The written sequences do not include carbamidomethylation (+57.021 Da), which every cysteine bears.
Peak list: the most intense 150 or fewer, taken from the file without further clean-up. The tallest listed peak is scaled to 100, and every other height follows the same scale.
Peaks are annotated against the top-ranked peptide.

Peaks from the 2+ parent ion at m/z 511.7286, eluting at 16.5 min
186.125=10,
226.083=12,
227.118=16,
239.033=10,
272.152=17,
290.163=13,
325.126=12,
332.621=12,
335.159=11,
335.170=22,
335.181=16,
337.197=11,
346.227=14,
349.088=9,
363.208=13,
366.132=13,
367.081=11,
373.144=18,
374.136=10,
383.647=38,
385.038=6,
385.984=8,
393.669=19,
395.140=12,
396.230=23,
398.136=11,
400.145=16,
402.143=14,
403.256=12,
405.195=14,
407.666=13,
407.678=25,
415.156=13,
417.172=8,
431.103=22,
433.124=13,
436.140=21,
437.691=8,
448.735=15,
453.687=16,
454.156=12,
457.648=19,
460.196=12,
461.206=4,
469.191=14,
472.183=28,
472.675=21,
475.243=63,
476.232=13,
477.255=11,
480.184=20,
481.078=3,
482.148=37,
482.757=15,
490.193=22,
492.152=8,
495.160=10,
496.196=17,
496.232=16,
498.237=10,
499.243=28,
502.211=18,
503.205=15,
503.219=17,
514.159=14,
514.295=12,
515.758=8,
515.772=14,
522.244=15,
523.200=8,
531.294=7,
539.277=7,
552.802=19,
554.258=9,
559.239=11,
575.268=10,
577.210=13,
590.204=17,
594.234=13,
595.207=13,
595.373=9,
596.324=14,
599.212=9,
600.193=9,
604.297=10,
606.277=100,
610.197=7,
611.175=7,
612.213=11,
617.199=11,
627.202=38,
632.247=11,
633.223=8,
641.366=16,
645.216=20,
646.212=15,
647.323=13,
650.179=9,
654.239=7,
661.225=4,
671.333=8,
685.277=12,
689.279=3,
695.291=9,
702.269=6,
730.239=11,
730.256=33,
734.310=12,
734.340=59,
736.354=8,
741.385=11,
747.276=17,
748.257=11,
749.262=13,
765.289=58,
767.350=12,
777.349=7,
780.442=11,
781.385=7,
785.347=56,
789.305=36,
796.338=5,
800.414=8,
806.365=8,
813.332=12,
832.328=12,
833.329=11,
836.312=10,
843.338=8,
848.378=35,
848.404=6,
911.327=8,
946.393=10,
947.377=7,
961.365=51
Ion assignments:
  475.24 y4
  606.28 y5
  734.34 y6
  848.38 y7
  417.17 b4
  400.15 b4-NH3
  503.21 parent-NH3^2+
First choice: SSNQMWGGR, 0.99
Monoisotopic mass: 1021.4400 Da | Precursor error: +2.6 ppm | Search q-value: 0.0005 | Protein match: Argininosuccinate lyase (argH, Q57AS3) | Protein's organism: Brucella abortus

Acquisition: The sample analysed here came from Brucella abortus. Conditions of this sample: material: cell lysate; extract: Strep-tag affinity pull-down of MpcA (MagStrep XT beads). Cleavage enzyme: trypsin. Mass spectrometer: timsTOF Pro.